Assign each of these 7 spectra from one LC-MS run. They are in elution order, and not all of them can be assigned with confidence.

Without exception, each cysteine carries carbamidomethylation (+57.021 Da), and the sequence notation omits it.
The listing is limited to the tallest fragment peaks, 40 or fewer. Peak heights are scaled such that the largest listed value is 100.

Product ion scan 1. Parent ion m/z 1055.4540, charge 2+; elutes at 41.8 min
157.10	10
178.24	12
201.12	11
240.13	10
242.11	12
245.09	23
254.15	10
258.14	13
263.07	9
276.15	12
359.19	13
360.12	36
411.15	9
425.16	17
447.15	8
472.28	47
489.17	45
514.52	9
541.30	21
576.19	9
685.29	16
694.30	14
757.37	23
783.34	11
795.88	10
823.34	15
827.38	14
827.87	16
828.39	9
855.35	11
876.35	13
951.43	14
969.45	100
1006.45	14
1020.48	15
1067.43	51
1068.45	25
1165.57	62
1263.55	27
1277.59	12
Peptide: ASLSPM[Oxidation]DEPVPDSES[Phospho]PVEK - 85%; alternatively other - 15%
Formula: C85H137N20O38PS; Calculated mass: 2108.8861 Da; Matched intensity: 69%
Annotation: 969.45 [y9-H3PO4] | 1165.57 [y11-H3PO4] | 1067.43 [y9] | 472.28 [y4] | 489.17 [internal-PM[Oxidation]DE] | 360.12 [internal-PM[Oxidation]D] | 1263.55 [y11] | 245.09 [internal-PM[Oxidation]] | 757.37 [y7-H3PO4] | 541.30 [y5-H3PO4] | 827.87 [y15-H3PO4 2+ isotope] | 685.29 [internal-PM[Oxidation]DEPV] | 827.38 [y15-H3PO4 2+] | 359.19 [b4] | 258.14 [y2-H2O] | 276.15 [y2] | 855.35 [y7] | 201.12 [internal-SL] | 254.15 [b3-H2O] | 263.07 [internal-M[Oxidation]D]

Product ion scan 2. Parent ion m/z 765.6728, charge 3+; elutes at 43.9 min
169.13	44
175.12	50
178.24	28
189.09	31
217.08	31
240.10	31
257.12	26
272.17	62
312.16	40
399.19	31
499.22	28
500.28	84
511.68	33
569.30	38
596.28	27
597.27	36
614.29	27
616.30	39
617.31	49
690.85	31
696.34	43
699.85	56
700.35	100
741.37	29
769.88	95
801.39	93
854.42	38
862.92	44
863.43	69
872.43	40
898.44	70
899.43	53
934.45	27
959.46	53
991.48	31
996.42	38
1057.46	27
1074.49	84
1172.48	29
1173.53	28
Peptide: [Gln->pyro-Glu]-QQTQQVQSP[Oxidation]VDSATMS[Phospho]PVER - 99%
Formula: C90H148N27O39PS; Calculated mass: 2293.9886 Da; Matched intensity: 38%
Annotation: 700.35 [y6-H3PO4] | 801.39 [y7-H3PO4] | 500.28 [y4] | 1074.49 [y10-H3PO4] | 959.46 [y9-H3PO4] | 175.12 [y1] | 696.34 [b6] | 872.43 [y8-H3PO4] | 569.30 [y5-H3PO4] | 597.27 [b5] | 240.10 [b2] | 1172.48 [y10]

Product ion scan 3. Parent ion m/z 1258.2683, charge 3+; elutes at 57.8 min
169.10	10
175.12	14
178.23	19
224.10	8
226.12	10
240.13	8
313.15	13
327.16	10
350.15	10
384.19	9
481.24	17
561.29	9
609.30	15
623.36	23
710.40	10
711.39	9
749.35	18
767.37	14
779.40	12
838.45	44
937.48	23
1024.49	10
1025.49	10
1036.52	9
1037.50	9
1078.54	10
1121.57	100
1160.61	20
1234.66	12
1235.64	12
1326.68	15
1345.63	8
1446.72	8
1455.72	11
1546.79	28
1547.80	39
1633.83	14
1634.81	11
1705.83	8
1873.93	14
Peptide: GS[Phospho]PGSIQGTPCPGTQLGPQPAASPSQLPADQSPHTLR - 50%; alternatively GSPGS[Phospho]IQGTPCPGTQLGPQPAASPSQLPADQSPHTLR - 20%; alternatively GSPGSIQGT[Phospho]PCPGTQLGPQPAASPSQLPADQSPHTLR - 15%; alternatively other - 15%
Annotation, assuming the first: 1121.57 [y10] | 838.45 [y7] | 1547.80 [y14 isotope] | 1546.79 [y14] | 623.36 [y5] | 481.24 [b6-H3PO4] | 609.30 [b7-H3PO4] | 1633.83 [y15] | 767.37 [b9-H3PO4] | 175.12 [y1] | 313.15 [internal-PSQ] | 1234.66 [y11] | 327.16 [internal-PAAS] | 169.10 [internal-PA] | 226.12 [internal-PQ] | 710.40 [y6] | 384.19 [internal-QGTP] | 561.29 [y10 2+] | 240.13 [internal-PAA] | 224.10 [b3-H3PO4]

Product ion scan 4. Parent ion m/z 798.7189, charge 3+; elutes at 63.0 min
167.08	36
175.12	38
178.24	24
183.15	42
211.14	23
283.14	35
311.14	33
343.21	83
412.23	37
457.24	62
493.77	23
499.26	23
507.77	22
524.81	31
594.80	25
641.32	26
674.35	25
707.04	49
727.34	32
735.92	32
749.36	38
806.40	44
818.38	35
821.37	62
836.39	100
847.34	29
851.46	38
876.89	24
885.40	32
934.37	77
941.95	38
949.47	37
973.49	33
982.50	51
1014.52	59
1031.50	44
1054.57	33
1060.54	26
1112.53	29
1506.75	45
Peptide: GLYPGSSKPSPIYISSYSS[Phospho]PAR - 80%; alternatively GLYPGSSKPSPIYISSYS[Phospho]SPAR - 5%
Annotation, assuming the first: 836.39 [y8-H3PO4] | 343.21 [y3] | 934.37 [y8] | 457.24 [internal-PGSSK] | 1506.75 [y14-H3PO4] | 175.12 [y1] | 749.36 [y7-H3PO4] | 949.47 [y9-H3PO4] | 412.23 [y4-H3PO4] | 1112.53 [y20 2+] | 847.34 [y7] | 674.35 [b13 2+] | 499.26 [y5-H3PO4]

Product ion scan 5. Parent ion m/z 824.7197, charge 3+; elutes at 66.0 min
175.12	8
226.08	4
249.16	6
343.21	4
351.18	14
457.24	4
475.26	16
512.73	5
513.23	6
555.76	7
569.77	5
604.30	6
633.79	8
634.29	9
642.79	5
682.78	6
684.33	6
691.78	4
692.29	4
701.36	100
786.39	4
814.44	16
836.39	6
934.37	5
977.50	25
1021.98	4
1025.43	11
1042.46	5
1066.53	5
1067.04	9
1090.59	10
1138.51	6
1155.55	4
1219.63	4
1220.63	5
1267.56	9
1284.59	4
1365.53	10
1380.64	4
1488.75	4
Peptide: QNS[Phospho]ATERADSIEIYIPEAQTR - 45%; alternatively QNSATERADS[Phospho]IEIYIPEAQTR - 30%; alternatively QNSAT[Phospho]ERADSIEIYIPEAQTR - 20%
Annotation, assuming the first: 701.36 [y6] | 977.50 [y8] | 475.26 [y4] | 814.44 [y7] | 351.18 [y6 2+] | 1090.59 [y9] | 1365.53 [b12-NH3] | 175.12 [y1] | 604.30 [y5] | 682.78 [b12-H2O 2+] | 684.33 [y6-NH3] | 1066.53 [y19-H3PO4 2+] | 1220.63 [y10 isotope] | 1042.46 [b10-H3PO4] | 642.79 [b12-H3PO4 2+] | 1219.63 [y10] | 1284.59 [b12-H3PO4] | 692.29 [b12 2+ isotope] | 691.78 [b12 2+] | 226.08 [b2-NH3]

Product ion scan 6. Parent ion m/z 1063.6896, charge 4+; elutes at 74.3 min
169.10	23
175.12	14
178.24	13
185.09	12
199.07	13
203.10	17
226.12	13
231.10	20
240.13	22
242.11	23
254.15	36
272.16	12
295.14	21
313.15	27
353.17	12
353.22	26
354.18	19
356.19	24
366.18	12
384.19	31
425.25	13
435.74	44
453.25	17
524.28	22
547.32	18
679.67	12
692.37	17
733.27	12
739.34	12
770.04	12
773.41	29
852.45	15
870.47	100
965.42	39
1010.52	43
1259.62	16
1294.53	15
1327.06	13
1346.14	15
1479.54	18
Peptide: HTSDYEDTDTEGGAYTDQELDETLNDEVGT[Phospho]PPESAITR - 60%; alternatively other - 40%
Annotation: 870.47 [y8] | 435.74 [y8 2+] | 1010.52 [y10-H3PO4] | 254.15 [internal-SAI-H2O] | 773.41 [y7] | 547.32 [y5] | 1479.54 [b14] | 852.45 [y8-H2O] | 175.12 [y1] | 272.16 [internal-SAI] | 733.27 [b6]

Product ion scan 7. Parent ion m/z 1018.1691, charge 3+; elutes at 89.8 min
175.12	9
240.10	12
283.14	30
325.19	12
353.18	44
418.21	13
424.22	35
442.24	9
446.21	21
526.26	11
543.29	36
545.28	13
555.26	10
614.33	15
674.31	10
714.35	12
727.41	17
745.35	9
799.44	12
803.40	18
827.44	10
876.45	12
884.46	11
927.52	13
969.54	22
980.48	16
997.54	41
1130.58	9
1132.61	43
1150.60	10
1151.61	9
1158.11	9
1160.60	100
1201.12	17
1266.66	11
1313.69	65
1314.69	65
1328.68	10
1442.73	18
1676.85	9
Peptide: [Gln->pyro-Glu]-QQIAMS[Phospho]AIVRSPEHQPSAMSLLAPPSSR - 55%; alternatively [Gln->pyro-Glu]-QQIAMSAIVRS[Phospho]PEHQPSAMSLLAPPSSR - 35%
Annotation, assuming the first: 1314.69 [y13 isotope] | 1313.69 [y13] | 353.18 [b3] | 543.29 [y5] | 424.22 [b4] | 727.41 [y7] | 614.33 [y6] | 927.52 [y9] | 325.19 [a3] | 240.10 [b2] | 526.26 [y5-NH3] | 1150.60 [b11-H3PO4] | 555.26 [b5] | 175.12 [y1]

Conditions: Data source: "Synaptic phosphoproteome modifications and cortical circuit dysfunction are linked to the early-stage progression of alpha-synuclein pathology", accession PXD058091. The sample was prepared from Mus musculus. Conditions of this sample: strain: C57; material: sensorimotor cortex homogenate; treatment: alpha-synuclein preformed fibrils; time: 3 months post-injection; extract: phosphopeptide enrichment (PolyMAC). Digestion of the proteins employed trypsin. Recorded with HCD fragmentation (instrument: Orbitrap Fusion Lumos).